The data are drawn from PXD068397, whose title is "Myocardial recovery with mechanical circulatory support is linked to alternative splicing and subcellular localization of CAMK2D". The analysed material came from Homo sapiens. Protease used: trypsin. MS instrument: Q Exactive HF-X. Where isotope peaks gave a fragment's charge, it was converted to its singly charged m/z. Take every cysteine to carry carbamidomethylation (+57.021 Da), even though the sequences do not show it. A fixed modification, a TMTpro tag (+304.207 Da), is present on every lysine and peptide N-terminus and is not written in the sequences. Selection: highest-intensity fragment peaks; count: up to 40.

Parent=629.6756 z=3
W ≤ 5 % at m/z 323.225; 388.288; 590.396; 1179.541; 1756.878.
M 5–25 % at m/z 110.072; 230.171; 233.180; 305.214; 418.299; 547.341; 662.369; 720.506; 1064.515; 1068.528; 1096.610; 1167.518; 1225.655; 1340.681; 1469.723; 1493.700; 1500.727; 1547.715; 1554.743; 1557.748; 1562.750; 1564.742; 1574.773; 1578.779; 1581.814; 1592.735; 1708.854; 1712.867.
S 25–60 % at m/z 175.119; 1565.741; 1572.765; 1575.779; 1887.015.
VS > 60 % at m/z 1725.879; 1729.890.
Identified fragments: 175.119 y1; 720.506 y3; 1096.610 y6; 1225.655 y7; 1340.681 y8; 1469.723 y9; 418.299 b1; 547.341 b2; 662.369 b3; 1167.518 b7; 590.396 y2-NH3; 1887.015 p; 305.214 intact tag
Candidate: LEDECSELKR
Conf.: 0.99
Modified residues: only the fixed ones; Elemental formula: C67[13C]14H137N17[15N]4O27S; Calculated monoisotopic mass: 1886.0065 Da; Precursor error: -0.8 ppm; Backbone bonds with an ion: 6 of 9; From protein: Myosin-7 (MYH7, P12883); Organism: Homo sapiens; Measured neutral mass: 1886.005 Da